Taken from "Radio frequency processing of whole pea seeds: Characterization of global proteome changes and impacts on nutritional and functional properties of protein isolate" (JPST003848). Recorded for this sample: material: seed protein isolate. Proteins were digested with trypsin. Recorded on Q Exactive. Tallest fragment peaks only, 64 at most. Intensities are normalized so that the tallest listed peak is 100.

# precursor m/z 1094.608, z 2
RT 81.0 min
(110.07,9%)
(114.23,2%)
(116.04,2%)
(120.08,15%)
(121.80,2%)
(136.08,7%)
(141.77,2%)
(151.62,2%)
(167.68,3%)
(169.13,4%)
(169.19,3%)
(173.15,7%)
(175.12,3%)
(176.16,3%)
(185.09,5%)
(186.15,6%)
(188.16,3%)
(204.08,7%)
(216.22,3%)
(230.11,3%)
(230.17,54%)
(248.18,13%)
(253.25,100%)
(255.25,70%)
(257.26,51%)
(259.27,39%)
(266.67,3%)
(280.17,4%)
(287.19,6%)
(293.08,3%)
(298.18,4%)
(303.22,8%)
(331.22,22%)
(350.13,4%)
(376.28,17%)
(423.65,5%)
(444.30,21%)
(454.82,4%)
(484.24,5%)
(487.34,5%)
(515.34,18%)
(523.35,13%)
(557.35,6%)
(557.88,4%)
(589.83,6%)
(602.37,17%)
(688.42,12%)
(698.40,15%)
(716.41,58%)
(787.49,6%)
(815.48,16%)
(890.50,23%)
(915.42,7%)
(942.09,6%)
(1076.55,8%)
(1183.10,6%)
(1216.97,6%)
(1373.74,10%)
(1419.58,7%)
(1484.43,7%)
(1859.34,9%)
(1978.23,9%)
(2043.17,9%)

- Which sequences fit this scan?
  [+229.1629]-TLASNVPSLADFGYFK[+229.1629] - 0.99

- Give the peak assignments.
  Imm-F = 120.08, Imm-Y = 136.08, tag ion = 230.17, int(PSL-H2O) = 280.17, int(PSL) = 298.18, a1 = 303.22, b1 = 331.22, y1 = 376.28, b2 = 444.30, int(PSLAD) = 484.24, a3 = 487.34, b3 = 515.34, y2 = 523.35, b4 = 602.37, a5 = 688.42, b5-H2O = 698.40, b5 = 716.41, a6 = 787.49, b6 = 815.48, y5 = 890.50, y7 = 1076.55, y10 = 1373.74

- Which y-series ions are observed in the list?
  y1, y2, y5, y7 and y10.

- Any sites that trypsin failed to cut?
  Zero.

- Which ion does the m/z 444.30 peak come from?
  The signal at m/z 444.30 corresponds to b2, namely the first 2 residues (TL), charge 1+.

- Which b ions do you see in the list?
  b1, b2, b3, b4, b5 and b6.